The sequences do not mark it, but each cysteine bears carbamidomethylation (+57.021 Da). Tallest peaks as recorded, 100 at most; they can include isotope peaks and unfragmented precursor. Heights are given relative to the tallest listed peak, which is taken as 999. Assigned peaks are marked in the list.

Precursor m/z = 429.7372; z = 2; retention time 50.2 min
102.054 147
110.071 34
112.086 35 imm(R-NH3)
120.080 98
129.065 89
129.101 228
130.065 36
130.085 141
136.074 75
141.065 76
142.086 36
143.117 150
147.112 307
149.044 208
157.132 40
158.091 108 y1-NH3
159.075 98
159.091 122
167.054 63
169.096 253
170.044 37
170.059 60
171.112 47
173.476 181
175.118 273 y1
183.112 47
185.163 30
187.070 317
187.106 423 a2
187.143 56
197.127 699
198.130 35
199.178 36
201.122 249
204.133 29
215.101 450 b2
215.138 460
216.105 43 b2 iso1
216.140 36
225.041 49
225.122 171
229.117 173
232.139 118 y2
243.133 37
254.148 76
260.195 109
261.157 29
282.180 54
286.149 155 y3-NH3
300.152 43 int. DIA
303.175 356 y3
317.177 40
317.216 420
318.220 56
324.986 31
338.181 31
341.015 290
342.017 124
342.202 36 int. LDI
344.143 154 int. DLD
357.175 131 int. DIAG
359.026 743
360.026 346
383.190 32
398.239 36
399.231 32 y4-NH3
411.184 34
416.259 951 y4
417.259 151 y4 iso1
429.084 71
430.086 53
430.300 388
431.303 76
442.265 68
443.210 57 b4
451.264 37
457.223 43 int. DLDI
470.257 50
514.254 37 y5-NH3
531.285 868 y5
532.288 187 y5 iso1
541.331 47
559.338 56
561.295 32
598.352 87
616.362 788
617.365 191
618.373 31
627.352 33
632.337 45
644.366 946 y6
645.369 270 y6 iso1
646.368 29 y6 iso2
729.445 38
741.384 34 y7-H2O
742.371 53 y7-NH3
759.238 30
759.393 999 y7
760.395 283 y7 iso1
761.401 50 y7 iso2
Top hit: VDLDIAGR [99%]
Calculated monoisotopic mass: 857.4607 Da
Mass error: -1.0 ppm
Intensity explained: 43%
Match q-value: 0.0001
Measured neutral mass: 857.460 Da
Order taken from the database: none

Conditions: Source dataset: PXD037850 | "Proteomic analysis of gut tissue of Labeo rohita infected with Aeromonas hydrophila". The biological material was derived from Labeo rohita. Proteins were subjected to digestion with trypsin. The mass spectrometer used was Orbitrap Fusion, with HCD as the fragmentation method.